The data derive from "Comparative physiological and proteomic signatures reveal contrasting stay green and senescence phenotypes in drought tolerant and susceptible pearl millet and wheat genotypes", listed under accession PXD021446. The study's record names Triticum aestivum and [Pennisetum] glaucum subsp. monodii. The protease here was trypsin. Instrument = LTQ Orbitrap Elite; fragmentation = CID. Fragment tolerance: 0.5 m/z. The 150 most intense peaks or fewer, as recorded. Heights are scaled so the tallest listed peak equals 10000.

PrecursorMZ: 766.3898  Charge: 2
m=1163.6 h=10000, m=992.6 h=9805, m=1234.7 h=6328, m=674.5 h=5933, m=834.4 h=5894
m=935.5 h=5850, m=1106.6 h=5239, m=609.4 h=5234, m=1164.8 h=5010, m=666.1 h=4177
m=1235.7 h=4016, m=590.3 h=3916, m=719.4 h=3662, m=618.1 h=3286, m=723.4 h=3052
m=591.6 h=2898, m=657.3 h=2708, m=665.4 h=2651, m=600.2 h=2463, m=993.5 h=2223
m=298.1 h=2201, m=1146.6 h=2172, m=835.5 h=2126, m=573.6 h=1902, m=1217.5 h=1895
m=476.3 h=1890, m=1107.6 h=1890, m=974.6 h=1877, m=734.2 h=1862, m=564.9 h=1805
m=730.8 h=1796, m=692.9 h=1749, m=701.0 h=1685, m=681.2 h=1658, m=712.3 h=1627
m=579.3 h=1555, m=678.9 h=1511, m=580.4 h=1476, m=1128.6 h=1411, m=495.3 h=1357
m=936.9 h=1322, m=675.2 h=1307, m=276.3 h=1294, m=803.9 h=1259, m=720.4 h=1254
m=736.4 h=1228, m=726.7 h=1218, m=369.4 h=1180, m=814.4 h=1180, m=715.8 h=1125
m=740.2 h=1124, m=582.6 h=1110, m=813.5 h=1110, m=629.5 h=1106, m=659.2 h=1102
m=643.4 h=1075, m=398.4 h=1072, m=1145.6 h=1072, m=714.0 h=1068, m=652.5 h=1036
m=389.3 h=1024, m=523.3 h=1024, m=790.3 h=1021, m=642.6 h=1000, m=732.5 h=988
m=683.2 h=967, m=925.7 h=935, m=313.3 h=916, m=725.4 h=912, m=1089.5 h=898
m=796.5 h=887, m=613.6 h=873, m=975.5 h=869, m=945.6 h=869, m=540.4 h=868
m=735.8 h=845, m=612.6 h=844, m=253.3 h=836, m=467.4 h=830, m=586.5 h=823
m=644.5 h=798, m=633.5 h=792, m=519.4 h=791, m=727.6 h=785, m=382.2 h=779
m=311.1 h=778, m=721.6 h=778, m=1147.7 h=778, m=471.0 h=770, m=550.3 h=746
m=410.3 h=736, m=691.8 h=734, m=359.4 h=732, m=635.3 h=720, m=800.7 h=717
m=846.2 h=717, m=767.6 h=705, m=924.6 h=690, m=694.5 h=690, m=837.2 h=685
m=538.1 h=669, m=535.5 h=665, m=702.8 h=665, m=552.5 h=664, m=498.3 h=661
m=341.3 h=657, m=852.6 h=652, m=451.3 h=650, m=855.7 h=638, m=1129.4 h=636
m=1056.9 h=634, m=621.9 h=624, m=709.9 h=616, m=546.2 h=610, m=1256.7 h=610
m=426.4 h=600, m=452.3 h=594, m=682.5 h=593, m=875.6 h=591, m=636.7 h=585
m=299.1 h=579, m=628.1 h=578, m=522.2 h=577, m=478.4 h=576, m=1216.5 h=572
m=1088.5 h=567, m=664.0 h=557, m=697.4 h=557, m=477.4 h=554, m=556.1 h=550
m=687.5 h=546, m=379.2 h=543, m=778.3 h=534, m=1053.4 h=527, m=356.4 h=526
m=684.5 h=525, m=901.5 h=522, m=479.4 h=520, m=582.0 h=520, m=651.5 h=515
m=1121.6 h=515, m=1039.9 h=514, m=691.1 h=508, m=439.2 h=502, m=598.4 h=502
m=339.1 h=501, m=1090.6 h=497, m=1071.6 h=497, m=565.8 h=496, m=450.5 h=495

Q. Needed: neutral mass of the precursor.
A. 1530.765 Da [(m/z − 1.00728) × 2].

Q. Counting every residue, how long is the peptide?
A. The peptide has 15 residues.

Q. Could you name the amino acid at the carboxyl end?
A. R (arginine).

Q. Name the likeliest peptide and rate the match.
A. LAIAGNGTDENSLTR - 0.99

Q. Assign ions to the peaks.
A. 276.3 y2, 341.3 a4, 369.4 b4, 389.3 y3, 398.4 a5, 426.4 b5, 476.3 y4, 477.4 y4 isotope, 523.3 b6-NH3, 540.4 b6, 579.3 b7-H2O, 590.3 y5, 618.1 y12 2+, 674.5 y13 2+, 719.4 y6, 720.4 y6 isotope, 796.5 b9-NH3, 813.5 b9, 834.4 y7, 835.5 y7 isotope, 924.6 b10-H2O, 935.5 y8, 992.6 y9, 993.5 y9 isotope, 1088.5 y10-H2O, 1089.5 y10-NH3, 1090.6 y10-NH3 isotope, 1106.6 y10, 1107.6 y10 isotope, 1145.6 y11-H2O, 1146.6 y11-NH3, 1147.7 y11-NH3 isotope, 1163.6 y11, 1234.7 y12, 1235.7 y12 isotope, 1256.7 b13

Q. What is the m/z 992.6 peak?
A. Identity of m/z 992.6: y9 - the last 9 residues (GTDENSLTR), charge 1+.

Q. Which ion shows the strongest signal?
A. That peak, m/z 1163.6, is y11: the last 11 residues (GNGTDENSLTR), charge 1+.

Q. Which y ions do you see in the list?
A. y2, y3, y4, y5, y6, y7, y8, y9, y10, y11, y12 and y13.

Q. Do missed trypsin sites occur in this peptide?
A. It has none.